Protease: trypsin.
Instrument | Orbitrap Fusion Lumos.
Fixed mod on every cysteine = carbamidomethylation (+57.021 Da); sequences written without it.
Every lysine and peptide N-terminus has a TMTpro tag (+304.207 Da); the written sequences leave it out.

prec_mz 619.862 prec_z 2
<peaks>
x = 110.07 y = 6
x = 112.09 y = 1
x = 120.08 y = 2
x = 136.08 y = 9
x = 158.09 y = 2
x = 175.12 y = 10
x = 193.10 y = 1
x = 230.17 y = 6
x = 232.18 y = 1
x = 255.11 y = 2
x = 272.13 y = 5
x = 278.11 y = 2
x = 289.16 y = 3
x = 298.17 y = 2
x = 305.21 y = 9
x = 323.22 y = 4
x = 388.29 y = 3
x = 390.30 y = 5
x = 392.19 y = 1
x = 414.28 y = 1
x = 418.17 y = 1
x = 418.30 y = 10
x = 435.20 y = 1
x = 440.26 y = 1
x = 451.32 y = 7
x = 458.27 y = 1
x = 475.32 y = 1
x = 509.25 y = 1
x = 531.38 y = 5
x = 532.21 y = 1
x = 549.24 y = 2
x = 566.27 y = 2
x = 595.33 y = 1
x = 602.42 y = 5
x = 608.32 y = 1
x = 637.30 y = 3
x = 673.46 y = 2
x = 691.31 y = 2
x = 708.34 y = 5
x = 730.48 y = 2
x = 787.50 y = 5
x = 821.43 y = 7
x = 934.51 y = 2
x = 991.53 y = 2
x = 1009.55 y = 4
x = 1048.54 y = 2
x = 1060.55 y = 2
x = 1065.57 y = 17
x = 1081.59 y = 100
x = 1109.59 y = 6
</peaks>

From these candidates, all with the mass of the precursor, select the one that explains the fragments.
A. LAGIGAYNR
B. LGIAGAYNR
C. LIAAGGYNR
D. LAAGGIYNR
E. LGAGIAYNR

Candidate C. Matched b and y fragment ions: 5 for A, 6 for B, 13 for C, 5 for D and 6 for E.

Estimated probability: 99%
Peak identities: [(418.30, "b1"), (175.12, "y1"), (305.21, "cleaved tag"), (136.08, "Y immonium"), (821.43, "y8"), (602.42, "b3"), (787.50, "b6"), (708.34, "y7"), (272.13, "y2-NH3"), (531.38, "b2"), (390.30, "a1"), (637.30, "y6"), (289.16, "y2"), (158.09, "y1-NH3"), (673.46, "b4"), (730.48, "b5"), (691.31, "y7-NH3"), (566.27, "y5"), (278.11, "internal GGY"), (549.24, "y5-NH3"), (112.09, "R-NH3 immonium"), (435.20, "y3-NH3"), (509.25, "y4")]